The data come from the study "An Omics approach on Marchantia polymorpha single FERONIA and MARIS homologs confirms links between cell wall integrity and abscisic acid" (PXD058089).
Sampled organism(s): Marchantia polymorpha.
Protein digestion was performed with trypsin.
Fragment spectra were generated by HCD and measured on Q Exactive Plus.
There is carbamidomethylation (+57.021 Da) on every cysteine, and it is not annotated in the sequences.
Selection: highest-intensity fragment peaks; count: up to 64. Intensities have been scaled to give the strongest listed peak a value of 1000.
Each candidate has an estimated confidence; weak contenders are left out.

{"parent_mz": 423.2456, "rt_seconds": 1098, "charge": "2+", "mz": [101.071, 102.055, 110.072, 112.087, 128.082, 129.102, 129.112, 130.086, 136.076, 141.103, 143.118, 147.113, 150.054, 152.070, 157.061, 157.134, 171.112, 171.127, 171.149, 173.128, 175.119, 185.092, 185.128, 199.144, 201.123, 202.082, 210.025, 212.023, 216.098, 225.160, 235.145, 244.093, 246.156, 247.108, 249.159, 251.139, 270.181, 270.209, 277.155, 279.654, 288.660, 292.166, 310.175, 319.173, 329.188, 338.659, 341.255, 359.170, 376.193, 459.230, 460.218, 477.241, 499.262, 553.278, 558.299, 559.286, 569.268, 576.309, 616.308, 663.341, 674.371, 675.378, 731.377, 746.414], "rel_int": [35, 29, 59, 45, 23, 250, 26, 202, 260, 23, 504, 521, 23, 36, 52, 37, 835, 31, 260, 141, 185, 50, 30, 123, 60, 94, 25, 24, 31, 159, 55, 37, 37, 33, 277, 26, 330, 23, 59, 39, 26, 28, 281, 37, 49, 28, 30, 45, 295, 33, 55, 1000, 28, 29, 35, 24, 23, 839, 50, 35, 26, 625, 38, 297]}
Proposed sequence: VAVVTGGSR, probability 0.99
PTMs: none | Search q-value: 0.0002 | Neutral mass: 844.477 Da
Annotated peaks: 477.241 (y5) | 576.309 (y6) | 171.112 (b2) | 675.378 (y7) | 143.118 (a2) | 270.181 (b3) | 746.414 (y8) | 376.193 (y4) | 171.149 (internal-VV-CO) | 175.119 (y1) | 173.128 (internal-VT-CO) | 199.144 (internal-VV) | 202.082 (internal-GGS) | 201.123 (internal-VT) | 460.218 (y5-NH3) | 329.188 (y7-H2O++) | 359.170 (y4-NH3) | 112.087 (immonium R-NH3) | 279.654 (y6-H2O++) | 319.173 (y3) | 558.299 (y6-H2O) | 459.230 (y5-H2O) | 216.098 (internal-TGG) | 129.112 (immonium R) | 288.660 (y6++) | 559.286 (y6-NH3)